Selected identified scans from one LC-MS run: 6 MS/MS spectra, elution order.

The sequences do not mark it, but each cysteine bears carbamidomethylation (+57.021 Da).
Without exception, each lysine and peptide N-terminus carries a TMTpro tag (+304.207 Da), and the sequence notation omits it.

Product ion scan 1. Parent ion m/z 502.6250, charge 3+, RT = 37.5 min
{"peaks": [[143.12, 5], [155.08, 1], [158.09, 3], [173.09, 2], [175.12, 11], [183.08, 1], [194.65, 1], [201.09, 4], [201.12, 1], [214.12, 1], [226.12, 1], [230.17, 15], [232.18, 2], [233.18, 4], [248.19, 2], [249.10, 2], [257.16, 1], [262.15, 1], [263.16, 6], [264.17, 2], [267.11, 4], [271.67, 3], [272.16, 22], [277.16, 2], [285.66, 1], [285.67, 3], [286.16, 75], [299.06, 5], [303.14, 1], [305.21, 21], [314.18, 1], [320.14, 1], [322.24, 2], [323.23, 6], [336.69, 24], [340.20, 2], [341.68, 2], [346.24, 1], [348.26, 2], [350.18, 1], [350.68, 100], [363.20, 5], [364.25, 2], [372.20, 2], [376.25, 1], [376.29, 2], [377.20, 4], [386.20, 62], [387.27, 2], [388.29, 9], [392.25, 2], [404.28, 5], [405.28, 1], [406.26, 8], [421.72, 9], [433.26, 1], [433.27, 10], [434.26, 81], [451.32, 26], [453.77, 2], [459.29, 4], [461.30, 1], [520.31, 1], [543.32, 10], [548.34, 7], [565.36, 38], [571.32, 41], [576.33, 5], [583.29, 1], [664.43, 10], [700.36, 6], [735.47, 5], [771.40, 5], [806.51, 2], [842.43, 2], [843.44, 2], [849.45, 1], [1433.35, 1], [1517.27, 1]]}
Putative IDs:
1) EHEAAVNK | high, 99%
Calculated mass: 1504.8495 Da
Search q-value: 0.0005
Protein: GRIP and coiled-coil domain-containing protein 2 (Gcc2, D3ZZL9)
Neutral mass: 1504.853 Da
Interpreted peaks:
173.09 int. EA-CO
183.08 int. EA-H2O
201.09 int. EA
214.12 int. VN
249.10 int. HE-H2O
267.11 int. HE
277.16 b2-H2O++
286.16 b2++
305.21 tag ion
341.68 b3-H2O++
350.68 b3++
377.20 b4-H2O++
386.20 b4++
406.26 a1
421.72 b5++
434.26 b1
451.32 y1
543.32 a2
548.34 y2-NH3
565.36 y2
571.32 b2
664.43 y3
700.36 b3
735.47 y4
771.40 b4
806.51 y5
842.43 b5

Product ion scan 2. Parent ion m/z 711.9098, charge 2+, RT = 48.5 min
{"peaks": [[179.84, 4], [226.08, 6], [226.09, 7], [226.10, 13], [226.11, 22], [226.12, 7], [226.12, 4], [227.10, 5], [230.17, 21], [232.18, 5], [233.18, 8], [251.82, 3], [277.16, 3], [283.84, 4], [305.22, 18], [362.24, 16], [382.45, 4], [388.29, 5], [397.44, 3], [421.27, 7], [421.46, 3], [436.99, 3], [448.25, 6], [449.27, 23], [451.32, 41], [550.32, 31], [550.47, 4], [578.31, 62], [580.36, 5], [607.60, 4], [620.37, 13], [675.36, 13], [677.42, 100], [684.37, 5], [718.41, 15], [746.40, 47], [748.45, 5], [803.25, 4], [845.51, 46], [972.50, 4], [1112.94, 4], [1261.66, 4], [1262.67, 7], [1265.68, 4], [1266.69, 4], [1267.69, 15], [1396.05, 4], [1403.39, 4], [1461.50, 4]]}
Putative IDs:
1) GSEPAPEK | high, 99%
Calculated mass: 1421.8011 Da
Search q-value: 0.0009
Protein: Small ArfGAP2 (Smap2, A0A8J8XM71)
Neutral mass: 1421.805 Da
Interpreted peaks:
227.10 int. EP
305.22 tag ion
362.24 b1
421.27 a2
449.27 b2
451.32 y1
550.32 a3
578.31 b3
580.36 y2
675.36 b4
677.42 y3
718.41 a5
746.40 b5
748.45 y4
845.51 y5
972.50 b7

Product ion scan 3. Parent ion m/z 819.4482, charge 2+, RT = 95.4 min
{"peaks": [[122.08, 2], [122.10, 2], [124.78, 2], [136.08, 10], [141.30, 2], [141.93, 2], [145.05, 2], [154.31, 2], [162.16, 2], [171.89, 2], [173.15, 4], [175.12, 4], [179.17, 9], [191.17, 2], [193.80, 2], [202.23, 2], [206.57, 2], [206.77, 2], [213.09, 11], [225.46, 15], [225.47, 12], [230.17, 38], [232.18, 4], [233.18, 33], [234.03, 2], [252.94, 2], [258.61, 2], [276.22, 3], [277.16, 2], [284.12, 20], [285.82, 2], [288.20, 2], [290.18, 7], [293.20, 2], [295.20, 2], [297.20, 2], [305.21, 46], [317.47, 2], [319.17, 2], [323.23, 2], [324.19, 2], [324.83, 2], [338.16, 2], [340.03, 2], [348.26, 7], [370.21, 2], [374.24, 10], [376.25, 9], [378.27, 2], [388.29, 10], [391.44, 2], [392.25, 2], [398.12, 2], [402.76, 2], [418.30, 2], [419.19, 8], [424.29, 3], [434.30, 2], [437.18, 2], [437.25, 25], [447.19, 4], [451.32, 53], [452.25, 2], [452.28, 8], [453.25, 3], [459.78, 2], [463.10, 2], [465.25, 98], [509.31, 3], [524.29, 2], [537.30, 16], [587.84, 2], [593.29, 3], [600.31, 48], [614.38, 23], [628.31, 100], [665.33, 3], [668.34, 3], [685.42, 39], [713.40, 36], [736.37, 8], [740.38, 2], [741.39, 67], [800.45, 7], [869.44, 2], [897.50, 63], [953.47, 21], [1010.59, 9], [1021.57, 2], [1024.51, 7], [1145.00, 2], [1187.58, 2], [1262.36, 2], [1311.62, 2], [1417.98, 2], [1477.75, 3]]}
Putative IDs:
1) CYLPDAYK | high, 99%
Calculated mass: 1636.8780 Da
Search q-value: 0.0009
Neutral mass: 1636.882 Da
Interpreted peaks:
136.08 imm Y
213.09 int. PD
277.16 int. YL
284.12 int. PDA
305.21 tag ion
434.30 y1-NH3
437.25 a1
447.19 int. PDAY
451.32 y1
465.25 b1
600.31 a2
614.38 y2
628.31 b2
685.42 y3
713.40 a3
741.39 b3
800.45 y4
897.50 y5
953.47 b5
1010.59 y6
1024.51 b6
1187.58 b7

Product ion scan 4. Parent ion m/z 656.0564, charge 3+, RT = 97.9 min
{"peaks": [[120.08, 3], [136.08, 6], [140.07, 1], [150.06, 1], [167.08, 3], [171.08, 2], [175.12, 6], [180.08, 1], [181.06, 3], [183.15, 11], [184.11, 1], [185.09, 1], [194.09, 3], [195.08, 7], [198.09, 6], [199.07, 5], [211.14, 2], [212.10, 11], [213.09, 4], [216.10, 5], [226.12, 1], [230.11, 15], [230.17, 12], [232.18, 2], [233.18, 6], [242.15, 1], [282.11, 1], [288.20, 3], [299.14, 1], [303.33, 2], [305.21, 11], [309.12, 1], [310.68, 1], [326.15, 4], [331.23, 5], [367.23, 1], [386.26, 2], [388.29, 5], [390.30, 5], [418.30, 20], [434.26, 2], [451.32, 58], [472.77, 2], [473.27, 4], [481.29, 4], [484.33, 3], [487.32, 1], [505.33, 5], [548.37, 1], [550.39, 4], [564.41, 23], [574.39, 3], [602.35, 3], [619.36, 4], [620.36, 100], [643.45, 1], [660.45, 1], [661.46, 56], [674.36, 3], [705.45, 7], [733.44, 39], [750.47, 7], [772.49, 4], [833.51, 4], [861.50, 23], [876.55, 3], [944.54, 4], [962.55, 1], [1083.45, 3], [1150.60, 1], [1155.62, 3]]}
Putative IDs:
1) LSDLQTQSQPLK | high, 99%
Calculated mass: 1965.1392 Da
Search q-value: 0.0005
Protein: Cyclin-dependent kinase-like 5 (Cdkl5, A0ABK0LP10)
Neutral mass: 1965.147 Da
Interpreted peaks:
183.15 int. PL-CO
198.09 int. QS-H2O
211.14 int. PL
212.10 int. QT-H2O
216.10 int. QS
226.12 int. QP
230.11 int. QT
242.15 int. LQ
305.21 tag ion
331.23 y3++
390.30 a1
418.30 b1
451.32 y1
487.32 b2-H2O
505.33 b2
564.41 y2
602.35 b3-H2O
620.36 b3
643.45 y3-H2O
661.46 y3
705.45 a4
733.44 b4
772.49 y4-NH3
833.51 a5
861.50 b5
876.55 y5
944.54 b6-H2O
962.55 b6

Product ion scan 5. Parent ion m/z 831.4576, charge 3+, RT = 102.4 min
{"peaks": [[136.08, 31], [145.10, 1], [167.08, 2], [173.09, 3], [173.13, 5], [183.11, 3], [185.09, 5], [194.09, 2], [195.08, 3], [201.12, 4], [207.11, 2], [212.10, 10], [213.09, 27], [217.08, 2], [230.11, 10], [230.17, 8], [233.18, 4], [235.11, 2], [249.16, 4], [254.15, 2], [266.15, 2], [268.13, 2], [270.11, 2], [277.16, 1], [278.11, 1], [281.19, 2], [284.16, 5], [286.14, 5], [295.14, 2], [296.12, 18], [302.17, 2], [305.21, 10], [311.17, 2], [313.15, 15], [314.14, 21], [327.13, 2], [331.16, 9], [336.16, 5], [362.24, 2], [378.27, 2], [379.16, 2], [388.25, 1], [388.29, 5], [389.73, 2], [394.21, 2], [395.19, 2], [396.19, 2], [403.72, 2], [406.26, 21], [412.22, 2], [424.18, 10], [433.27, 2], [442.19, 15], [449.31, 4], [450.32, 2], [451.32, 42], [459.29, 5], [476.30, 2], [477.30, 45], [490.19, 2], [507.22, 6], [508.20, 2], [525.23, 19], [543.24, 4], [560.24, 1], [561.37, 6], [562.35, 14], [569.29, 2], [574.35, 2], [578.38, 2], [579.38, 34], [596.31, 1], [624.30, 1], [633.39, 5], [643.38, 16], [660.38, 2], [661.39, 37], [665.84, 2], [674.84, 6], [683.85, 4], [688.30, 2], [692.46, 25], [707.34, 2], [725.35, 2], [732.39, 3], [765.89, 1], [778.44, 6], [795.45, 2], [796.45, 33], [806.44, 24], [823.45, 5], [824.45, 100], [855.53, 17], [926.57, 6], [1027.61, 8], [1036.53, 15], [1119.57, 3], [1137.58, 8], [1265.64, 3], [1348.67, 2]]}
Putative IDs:
1) TAPSYPDTQTVTAYLQK | high, 99%
Calculated mass: 2491.3456 Da
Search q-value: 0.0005
Protein: Alsin (Als2, P0C5Y8)
Neutral mass: 2491.351 Da
Interpreted peaks:
136.08 imm Y
145.10 int. TA-CO
167.08 int. PS-H2O
173.09 int. TA
173.13 int. TV-CO
183.11 int. TV-H2O
185.09 int. PS
201.12 int. TV
207.11 int. AY-CO
212.10 int. TQ-H2O
213.09 int. PD
217.08 int. DT
230.11 int. TQ
235.11 int. AY
249.16 int. YL-CO
277.16 int. YL
284.16 int. TVT-H2O
296.12 int. PDT-H2O
302.17 int. TVT
305.21 tag ion
313.15 int. TQT-H2O
314.14 int. PDT
331.16 int. TQT
336.16 int. TAY
378.27 a1
406.26 b1
442.19 int. PDTQ
449.31 a2
451.32 y1
459.29 b2-H2O
477.30 b2
543.24 int. PDTQT
560.24 int. PSYPD
561.37 y2-H2O
562.35 y2-NH3
574.35 b3
579.38 y2
633.39 a4
643.38 b4-H2O
661.39 b4
692.46 y3
796.45 a5
806.44 b5-H2O
824.45 b5
855.53 y4
926.57 y5
1027.61 y6
1036.53 b7
1119.57 b8-H2O
1137.58 b8
1265.64 b9
1348.67 b10-H2O

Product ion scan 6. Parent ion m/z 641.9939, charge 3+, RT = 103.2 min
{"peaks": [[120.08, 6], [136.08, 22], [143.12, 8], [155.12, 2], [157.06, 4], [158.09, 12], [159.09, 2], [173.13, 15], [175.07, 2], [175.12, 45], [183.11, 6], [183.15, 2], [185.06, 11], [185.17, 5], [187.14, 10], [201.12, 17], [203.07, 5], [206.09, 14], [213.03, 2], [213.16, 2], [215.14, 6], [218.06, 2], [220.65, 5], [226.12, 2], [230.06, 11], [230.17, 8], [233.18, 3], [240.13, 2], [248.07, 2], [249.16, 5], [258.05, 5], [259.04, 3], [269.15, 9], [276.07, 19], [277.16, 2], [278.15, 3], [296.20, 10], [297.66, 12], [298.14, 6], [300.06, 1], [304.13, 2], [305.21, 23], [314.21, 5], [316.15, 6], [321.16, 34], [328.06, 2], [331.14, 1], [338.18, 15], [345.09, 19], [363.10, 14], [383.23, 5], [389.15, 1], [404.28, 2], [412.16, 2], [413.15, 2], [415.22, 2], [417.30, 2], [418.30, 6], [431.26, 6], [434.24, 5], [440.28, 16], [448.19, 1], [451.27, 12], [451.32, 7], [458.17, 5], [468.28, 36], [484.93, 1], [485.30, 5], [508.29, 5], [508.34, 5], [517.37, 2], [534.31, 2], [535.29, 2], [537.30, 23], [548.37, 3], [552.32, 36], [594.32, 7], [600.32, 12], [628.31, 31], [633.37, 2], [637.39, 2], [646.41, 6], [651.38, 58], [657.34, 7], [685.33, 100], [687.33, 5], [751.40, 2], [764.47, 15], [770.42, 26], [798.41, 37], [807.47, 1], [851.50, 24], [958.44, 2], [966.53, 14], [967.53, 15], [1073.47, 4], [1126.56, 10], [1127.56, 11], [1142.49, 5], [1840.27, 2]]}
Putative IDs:
1) YCGLCDSIVTIYR | high, 99%
Calculated mass: 1922.9555 Da
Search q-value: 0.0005
Neutral mass: 1922.960 Da
Interpreted peaks:
136.08 imm Y
158.09 y1-NH3
173.13 int. SI-CO
175.07 int. DS-CO
175.12 y1
183.11 int. SI-H2O
185.06 int. DS-H2O
185.17 int. IV-CO
187.14 int. TI-CO
201.12 int. SI
203.07 int. DS
213.16 int. IV
215.14 int. TI
218.06 int. CG
248.07 int. CD-CO
249.16 int. IY-CO
276.07 int. CD
277.16 int. IY
296.20 int. IVT-H2O
298.14 int. DSI-H2O
305.21 tag ion
314.21 int. IVT
316.15 int. DSI
321.16 y2-NH3
331.14 int. CGL
338.18 y2
345.09 int. CDS-H2O
363.10 int. CDS
389.15 int. LCD
415.22 int. DSIV
434.24 y3-NH3
440.28 a1
451.27 y3
468.28 b1
534.31 y4-H2O
535.29 y4-NH3
552.32 y4
600.32 a2
628.31 b2
633.37 y5-H2O
651.38 y5
657.34 a3
685.33 b3
764.47 y6
770.42 a4
798.41 b4
851.50 y7
958.44 b5
966.53 y8
967.53 y8 isotope
1073.47 b6
1126.56 y9
1127.56 y9 isotope
1142.49 b7-H2O

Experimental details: Species of origin: Rattus norvegicus. Sample conditions: material: whole brain. The protein sample was treated with trypsin for digestion. MS/MS on Orbitrap Fusion, fragmentation by HCD.